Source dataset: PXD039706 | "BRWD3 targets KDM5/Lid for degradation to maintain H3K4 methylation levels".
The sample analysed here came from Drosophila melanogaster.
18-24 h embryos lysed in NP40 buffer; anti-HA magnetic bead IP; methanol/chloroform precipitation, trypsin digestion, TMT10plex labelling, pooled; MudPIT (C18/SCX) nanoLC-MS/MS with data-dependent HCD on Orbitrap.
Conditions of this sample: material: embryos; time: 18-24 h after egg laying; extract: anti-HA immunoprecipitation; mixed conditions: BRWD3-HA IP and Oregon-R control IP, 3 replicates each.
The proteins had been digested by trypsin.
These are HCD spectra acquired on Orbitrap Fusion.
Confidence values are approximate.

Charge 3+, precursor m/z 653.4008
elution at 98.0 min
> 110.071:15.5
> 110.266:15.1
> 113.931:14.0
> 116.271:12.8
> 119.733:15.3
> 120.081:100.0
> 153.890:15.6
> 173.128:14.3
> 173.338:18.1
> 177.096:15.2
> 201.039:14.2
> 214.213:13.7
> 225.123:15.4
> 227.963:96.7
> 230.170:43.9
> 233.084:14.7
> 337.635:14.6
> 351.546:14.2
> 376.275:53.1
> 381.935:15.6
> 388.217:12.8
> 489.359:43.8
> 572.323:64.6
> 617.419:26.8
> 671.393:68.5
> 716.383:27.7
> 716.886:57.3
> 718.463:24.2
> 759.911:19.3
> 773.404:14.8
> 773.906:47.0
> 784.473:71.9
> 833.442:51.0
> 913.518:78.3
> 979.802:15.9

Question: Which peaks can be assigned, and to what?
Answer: y1 at 376.275; y2 at 489.359; y3 at 617.419; y4 at 718.463; b3 at 572.323; b4 at 671.393; b5 at 784.473; b6 at 913.518; intact tag at 230.170

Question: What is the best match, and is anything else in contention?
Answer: [TMT6plex]-NLDVLEITLTQLK[TMT6plex]
How sure: 99%